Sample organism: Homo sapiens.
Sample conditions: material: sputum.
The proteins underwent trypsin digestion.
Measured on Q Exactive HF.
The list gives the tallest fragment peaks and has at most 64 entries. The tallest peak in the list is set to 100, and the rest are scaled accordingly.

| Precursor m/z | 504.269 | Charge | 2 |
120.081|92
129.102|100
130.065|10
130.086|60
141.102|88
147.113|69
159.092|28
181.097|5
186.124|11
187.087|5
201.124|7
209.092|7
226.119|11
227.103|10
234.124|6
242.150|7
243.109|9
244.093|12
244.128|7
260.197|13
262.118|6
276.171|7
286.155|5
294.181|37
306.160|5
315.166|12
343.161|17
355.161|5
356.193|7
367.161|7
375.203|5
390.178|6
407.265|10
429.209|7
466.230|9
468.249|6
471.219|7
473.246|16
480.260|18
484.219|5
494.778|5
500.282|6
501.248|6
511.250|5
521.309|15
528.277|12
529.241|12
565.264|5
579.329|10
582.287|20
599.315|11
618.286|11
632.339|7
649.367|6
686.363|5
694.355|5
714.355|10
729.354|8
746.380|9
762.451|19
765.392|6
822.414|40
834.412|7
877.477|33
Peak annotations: 147.113 (y1 +K); 294.181 (y2 +F); 480.260 (y3 +W); 579.329 (y4 +V); 694.355 (y5 +D); 765.392 (y6 +A); 822.414 (y7 +G); 186.124 (b1 +(+57.02)-K); 429.209 (b4 +GAD); 528.277 (b5 +V); 714.355 (b6 +W); 129.102 (y1-H2O); 130.086 (y1-NH3); 276.171 (y2-H2O); 226.119 (b2-NH3); 511.250 (b5-NH3); 500.282 (a5); 686.363 (a6); 244.093 (GAD internal); 286.155 (VW internal); 343.161 (GADV internal); 120.081 (imm. F); 159.092 (imm. W)
Rank 1: (+57.02)-KGADVWFK (confidence 0.85)
Chemical formula: C48H70N12O12 | Theoretical neutral mass: 1006.5236 Da | Bonds covered: 7 of 7 | Precursor neutral mass: 1006.523 Da